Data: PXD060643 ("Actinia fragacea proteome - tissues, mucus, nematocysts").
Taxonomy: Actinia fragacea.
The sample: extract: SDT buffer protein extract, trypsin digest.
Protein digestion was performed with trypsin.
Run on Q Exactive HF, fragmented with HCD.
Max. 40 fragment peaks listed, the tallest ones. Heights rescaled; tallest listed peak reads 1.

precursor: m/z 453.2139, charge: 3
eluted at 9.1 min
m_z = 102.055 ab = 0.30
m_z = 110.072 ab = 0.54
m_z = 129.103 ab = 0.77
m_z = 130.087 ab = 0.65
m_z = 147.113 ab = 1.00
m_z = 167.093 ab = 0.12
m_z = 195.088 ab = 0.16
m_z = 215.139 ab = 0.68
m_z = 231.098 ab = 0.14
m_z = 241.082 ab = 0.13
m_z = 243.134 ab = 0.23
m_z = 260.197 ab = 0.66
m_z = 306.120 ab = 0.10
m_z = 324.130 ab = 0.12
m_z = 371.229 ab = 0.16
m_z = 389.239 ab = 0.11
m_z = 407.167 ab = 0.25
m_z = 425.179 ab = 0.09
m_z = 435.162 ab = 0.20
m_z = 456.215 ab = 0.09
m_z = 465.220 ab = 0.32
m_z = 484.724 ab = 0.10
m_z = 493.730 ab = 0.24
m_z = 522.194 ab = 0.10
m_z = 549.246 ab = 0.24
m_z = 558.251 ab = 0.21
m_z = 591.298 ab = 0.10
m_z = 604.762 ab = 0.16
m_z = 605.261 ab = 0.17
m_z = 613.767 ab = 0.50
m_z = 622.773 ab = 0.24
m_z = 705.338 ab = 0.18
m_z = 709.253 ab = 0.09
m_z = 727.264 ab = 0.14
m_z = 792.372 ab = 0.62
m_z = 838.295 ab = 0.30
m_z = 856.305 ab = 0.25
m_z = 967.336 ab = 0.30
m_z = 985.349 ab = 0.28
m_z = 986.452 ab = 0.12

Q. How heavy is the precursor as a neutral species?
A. 1356.620 Da, which is the difference m/z − 1.00728 multiplied by 3.

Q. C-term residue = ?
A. That is lysine (K).

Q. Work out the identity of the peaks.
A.
m/z 147.113: y1
m/z 129.103: y1-H2O
m/z 215.139: a2
m/z 260.197: y2
m/z 130.087: y1-NH3
m/z 792.372: y7
m/z 110.072: imm(H)
m/z 613.767: y11-H2O++
m/z 465.220: y8++
m/z 102.055: imm(E)
m/z 622.773: y11++
m/z 549.246: y10-H2O++
m/z 493.730: y9++
m/z 243.134: b2
m/z 558.251: y10++
m/z 705.338: y6
m/z 371.229: y3-H2O
m/z 195.088: int GH
m/z 986.452: y9
m/z 324.130: int EGH
m/z 167.093: int GH-CO
m/z 389.239: y3
m/z 306.120: int EGH-H2O
m/z 591.298: y5
m/z 484.724: y9-H2O++
m/z 456.215: y8-H2O++

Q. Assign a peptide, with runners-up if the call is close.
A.
- IEEGHSNSDEIK, 0.99

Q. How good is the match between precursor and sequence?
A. The error is +3.0 ppm, given a calculated m/z of 453.2125.

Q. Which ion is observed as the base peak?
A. The ion y1 gives the peak at m/z 147.113; it corresponds to the last residue (K), charge 1+.

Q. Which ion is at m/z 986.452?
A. Peak at m/z 986.452, assigned y9: the last 9 residues (GHSNSDEIK), charge 1+.